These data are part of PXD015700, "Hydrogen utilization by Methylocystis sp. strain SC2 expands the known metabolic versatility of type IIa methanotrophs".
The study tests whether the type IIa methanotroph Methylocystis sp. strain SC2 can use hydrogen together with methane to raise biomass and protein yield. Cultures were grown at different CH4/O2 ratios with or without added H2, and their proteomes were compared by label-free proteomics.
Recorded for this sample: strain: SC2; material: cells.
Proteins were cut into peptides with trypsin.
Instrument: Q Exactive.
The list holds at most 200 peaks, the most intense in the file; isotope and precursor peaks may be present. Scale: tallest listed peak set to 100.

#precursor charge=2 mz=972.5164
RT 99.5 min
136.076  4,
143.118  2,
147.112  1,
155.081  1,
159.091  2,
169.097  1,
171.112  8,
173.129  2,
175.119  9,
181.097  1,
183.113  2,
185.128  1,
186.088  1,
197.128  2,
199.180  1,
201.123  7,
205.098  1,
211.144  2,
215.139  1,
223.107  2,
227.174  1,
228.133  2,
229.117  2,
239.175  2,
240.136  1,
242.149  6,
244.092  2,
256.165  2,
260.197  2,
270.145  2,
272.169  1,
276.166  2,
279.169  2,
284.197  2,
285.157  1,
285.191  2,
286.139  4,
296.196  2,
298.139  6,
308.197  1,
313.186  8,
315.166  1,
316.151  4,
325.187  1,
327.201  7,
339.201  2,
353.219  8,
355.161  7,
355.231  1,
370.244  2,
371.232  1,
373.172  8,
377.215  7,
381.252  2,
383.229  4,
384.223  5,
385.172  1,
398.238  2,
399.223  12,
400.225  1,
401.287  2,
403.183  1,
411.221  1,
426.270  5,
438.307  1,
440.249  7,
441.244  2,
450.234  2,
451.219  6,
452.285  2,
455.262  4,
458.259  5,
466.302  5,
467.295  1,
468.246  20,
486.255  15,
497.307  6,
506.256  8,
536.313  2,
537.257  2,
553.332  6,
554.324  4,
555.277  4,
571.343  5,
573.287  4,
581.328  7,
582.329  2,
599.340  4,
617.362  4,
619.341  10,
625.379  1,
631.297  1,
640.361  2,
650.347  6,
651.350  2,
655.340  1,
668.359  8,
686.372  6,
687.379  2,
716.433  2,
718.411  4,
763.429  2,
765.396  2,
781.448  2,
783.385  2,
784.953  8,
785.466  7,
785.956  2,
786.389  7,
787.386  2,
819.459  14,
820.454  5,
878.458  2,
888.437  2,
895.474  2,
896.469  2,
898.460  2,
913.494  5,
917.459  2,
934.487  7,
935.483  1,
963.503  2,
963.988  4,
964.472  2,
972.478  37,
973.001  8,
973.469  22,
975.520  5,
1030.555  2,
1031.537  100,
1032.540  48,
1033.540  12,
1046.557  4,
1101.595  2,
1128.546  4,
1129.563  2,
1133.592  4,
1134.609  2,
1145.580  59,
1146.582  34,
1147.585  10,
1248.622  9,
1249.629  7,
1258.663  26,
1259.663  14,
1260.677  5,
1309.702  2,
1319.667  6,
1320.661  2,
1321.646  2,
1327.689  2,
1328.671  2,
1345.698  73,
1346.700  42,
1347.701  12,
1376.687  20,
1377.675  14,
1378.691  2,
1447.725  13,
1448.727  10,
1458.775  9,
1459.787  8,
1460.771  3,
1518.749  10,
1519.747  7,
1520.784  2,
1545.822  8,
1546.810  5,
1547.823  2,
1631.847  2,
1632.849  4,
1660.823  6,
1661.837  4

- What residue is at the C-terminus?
  Arginine, i.e. R.

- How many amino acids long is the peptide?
  18 amino acid residues.

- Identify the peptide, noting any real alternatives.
  LGIDSISLNPDTVLQ[Deamidated]TTR
Probability correct: 99%
Lower-ranked matches: none close

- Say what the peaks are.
  1031.537: y9, 1345.698: y12, 1145.580: y10, 1032.540: y9 13C, 1346.700: y12 13C, 1146.582: y10 13C, 1258.663: y11, 468.246: b5-H2O, 486.255: b5, 819.459: y7, 1259.663: y11 13C, 1347.701: y12 13C2, 399.223: b4, 1033.540: y9 13C2, 1147.585: y10 13C2, 619.341: y5, 175.119: y1, 1458.775: y13, 1545.822: y14, 506.256: y4, 668.359: b7-H2O, 171.112: b2, 1459.787: y13 13C, 373.172: internal GIDS, 377.215: y3, 581.328: b6-H2O, 201.123: internal SI, 934.487: y8, 298.139: internal IDS-H2O, 686.372: b7, 571.343: a6, 458.259: a5, 1260.677: y11 13C2, 913.494: b9, 286.139: internal GID, 718.411: y6, 316.151: internal IDS, 599.340: b6, 1128.546: y10-NH3, 284.197: b3, 1327.689: y12-H2O, 896.469: b9-NH3, 173.129: internal SI-CO, 143.118: a2, 781.448: b8-H2O, 183.113: internal SI-H2O, 228.133: internal LN, 229.117: internal ID, 276.166: y2, 1328.671: y12-NH3, 878.458: y16-H2O 2+, 687.379: b7 13C, 917.459: y8-NH3, 582.329: b6-H2O 13C, 400.225: b4 13C, 935.483: y8 13C, 315.166: internal SLN, 403.183: internal DSIS, 325.187: internal LNP